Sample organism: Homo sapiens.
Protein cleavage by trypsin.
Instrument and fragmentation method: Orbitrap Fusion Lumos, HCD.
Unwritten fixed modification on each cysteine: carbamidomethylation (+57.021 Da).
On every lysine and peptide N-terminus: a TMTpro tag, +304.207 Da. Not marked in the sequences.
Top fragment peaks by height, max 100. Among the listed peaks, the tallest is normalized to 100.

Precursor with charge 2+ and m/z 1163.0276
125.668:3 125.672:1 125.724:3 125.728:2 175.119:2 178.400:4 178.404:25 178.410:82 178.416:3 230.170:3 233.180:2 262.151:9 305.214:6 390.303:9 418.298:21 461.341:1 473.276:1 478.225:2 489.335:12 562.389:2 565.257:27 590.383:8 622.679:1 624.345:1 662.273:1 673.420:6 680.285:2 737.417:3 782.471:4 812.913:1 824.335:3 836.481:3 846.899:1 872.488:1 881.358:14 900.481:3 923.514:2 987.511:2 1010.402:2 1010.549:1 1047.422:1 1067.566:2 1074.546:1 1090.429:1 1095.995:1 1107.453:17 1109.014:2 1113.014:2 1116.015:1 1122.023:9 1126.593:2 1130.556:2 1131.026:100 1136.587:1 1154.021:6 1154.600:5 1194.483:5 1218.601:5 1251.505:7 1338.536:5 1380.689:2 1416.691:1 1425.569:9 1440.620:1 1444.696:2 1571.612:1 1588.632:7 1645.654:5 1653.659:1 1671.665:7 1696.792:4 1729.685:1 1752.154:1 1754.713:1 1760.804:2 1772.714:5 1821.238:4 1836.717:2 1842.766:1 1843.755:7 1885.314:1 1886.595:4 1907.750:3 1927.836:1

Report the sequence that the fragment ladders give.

Given a precursor m/z of 1163.0276 and a charge of 2+, the neutral mass equals 2324.041 Da.

From a start of water plus a proton (19.018), the y ions read from the C-terminal end:
y1 175.119: +156.101 = R
y2 262.151: +87.032 = S
y4 478.225: +216.074 = possibly D + T, or E + S (order not shown)
y5 565.257: +87.032 = S
y6 680.285: +115.028 = D
y8 824.335: +144.050 = possibly G + S (order not shown)
y9 881.358: +57.023 = G
y10 1010.402: +129.044 = E
y11 1107.453: +97.051 = P
y12 1194.483: +87.030 = S
y13 1251.505: +57.022 = G
y14 1338.536: +87.031 = S
y15 1425.569: +87.033 = S
y16 1588.632: +163.063 = Y
y18 1836.717: +248.085 = possibly M(+15.99) + T (order not shown)
y19 1907.750: +71.033 = A
MH+ exceeds the last y ion by 417.30, corresponding to L/I with the terminal +304.21

b series, read from the N-terminus, starting from a proton (1.007):
b1 418.298: +417.291 = L/I with the terminal +304.21
b2 489.335: +71.037 = A
b3 590.383: +101.048 = T
b4 737.417: +147.034 = M(+15.99)
b5 900.481: +163.064 = Y
b6 987.511: +87.030 = S
b7 1074.546: +87.035 = S
b9 1218.601: +144.055 = possibly G + S (order not shown)
b11 1444.696: +226.095 = possibly E + P (order not shown)
b? 1760.804: +316.108 = a stretch that the mass alone does not identify

From these steps alone: LATM[Oxidation]YSSGSPEG<gap 144.050>DS<gap 216.074>SR. L = Leu or Ile.

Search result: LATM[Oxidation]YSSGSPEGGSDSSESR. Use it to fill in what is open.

144.050 = GS (calculated 144.053)
216.074 = SE (calculated 216.075)
Its calculated mass is 2324.040 Da, and the precursor gives 2324.041.

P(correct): 0.99
Peak assignments: 1131.026 is parent-CH4SO++, 565.257 is y(5), 418.298 is b(1), 1107.453 is y(11), 881.358 is y(9), 489.335 is b(2), 1425.569 is y(15), 262.151 is y(2), 390.303 is a(1), 590.383 is b(3), 1588.632 is y(16), 1843.755 is y(19)-CH4SO, 1251.505 is y(13), 1671.665 is y(17)-CH4SO, 305.214 is tag ion, 673.420 is b(4)-CH4SO, 1154.021 is parent-H2O++, 1338.536 is y(14), 1218.601 is b(9), 1194.483 is y(12), 1772.714 is y(18)-CH4SO, 1154.600 is b(9)-CH4SO, 1696.792 is b(15)-CH4SO, 1907.750 is y(19), 900.481 is b(5), 836.481 is b(5)-CH4SO, 824.335 is y(8), 737.417 is b(4), 1380.689 is b(11)-CH4SO, 175.119 is y(1), 1067.566 is b(8)-CH4SO, 923.514 is b(6)-CH4SO, 987.511 is b(6), 1836.717 is y(18), 478.225 is y(4), 680.285 is y(6), 1444.696 is b(11), 562.389 is a(3), 1010.402 is y(10), 1760.804 is b(15), 1074.546 is b(7), 461.341 is a(2), 1010.549 is b(7)-CH4SO, 662.273 is y(6)-H2O, 1416.691 is a(11), 1090.429 is y(11)-NH3, 872.488 is a(5), 1571.612 is y(16)-NH3